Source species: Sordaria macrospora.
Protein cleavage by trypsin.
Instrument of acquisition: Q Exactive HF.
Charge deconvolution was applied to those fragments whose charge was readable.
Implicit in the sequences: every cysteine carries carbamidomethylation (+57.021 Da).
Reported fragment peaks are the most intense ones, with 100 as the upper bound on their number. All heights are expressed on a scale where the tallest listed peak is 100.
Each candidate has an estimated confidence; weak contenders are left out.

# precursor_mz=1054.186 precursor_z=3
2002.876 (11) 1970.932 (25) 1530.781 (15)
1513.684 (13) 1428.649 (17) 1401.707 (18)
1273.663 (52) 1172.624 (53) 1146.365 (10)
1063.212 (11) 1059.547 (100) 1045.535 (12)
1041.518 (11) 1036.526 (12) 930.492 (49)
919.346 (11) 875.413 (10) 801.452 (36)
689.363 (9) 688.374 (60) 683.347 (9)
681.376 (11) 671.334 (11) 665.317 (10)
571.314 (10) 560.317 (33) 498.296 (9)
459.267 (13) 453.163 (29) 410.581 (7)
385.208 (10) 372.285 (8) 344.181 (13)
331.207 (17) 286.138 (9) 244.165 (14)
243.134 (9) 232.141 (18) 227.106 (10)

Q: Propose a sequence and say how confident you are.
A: EPEDIVKDYLDEIAEQTLEEIQTQVGR
Probability correct: 0.99
Other candidates: -

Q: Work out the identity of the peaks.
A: 232.141 -> y2, 331.207 -> y3, 459.267 -> y4, 560.317 -> y5, 688.374 -> y6, 801.452 -> y7, 930.492 -> y8, 1059.547 -> y9, 1172.624 -> y10, 1273.663 -> y11, 1401.707 -> y12, 1530.781 -> y13, 1036.526 -> y18++, 227.106 -> b2, 671.334 -> y6-NH3, 1041.518 -> y9-H2O, 453.163 -> b4-H2O, 665.317 -> b6-H2O, 1428.649 -> b12-H2O, 1970.932 -> b17-H2O, 243.134 -> int(EI), 344.181 -> int(TLE)